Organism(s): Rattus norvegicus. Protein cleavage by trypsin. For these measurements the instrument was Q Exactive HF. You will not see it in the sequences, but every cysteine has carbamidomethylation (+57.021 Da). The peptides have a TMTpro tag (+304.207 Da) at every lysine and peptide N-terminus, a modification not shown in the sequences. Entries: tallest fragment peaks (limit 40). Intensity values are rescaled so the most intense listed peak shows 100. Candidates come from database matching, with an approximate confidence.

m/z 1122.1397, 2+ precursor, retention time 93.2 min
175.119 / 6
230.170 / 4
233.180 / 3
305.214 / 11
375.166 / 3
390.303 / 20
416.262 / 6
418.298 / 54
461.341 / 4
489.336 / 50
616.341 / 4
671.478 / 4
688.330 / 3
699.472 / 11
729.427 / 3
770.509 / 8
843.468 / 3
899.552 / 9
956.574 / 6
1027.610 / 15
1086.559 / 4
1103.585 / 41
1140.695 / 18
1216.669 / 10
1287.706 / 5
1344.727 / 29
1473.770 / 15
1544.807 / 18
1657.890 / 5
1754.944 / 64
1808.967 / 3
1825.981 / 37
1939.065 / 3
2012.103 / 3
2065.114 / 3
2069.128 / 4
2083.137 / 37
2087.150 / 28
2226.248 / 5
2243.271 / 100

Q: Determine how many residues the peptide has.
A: Its length is 18 residues.

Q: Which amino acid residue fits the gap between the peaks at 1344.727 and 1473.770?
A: Spacing 129.043 -> glutamate (E), residue mass 129.043.

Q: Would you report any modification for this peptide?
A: No reportable modification.

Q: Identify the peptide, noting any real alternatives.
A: IAPLAEGALPYNLAELQR
Assignment confidence: 99%

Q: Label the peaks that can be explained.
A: 175.119 y1 | 305.214 cleaved tag | 375.166 int(PYN) | 390.303 a1 | 416.262 y3 | 418.298 b1 | 461.341 a2 | 489.336 b2 | 616.341 y5 | 671.478 a4 | 688.330 int(PYNLAE) | 699.472 b4 | 729.427 y6 | 770.509 b5 | 843.468 y7 | 899.552 b6 | 956.574 b7 | 1027.610 b8 | 1086.559 y9-NH3 | 1103.585 y9 | 1140.695 b9 | 1216.669 y10 | 1287.706 y11 | 1344.727 y12 | 1473.770 y13 | 1544.807 y14 | 1657.890 y15 | 1754.944 y16 | 1808.967 y17-NH3 | 1825.981 y17 | 2243.271 precursor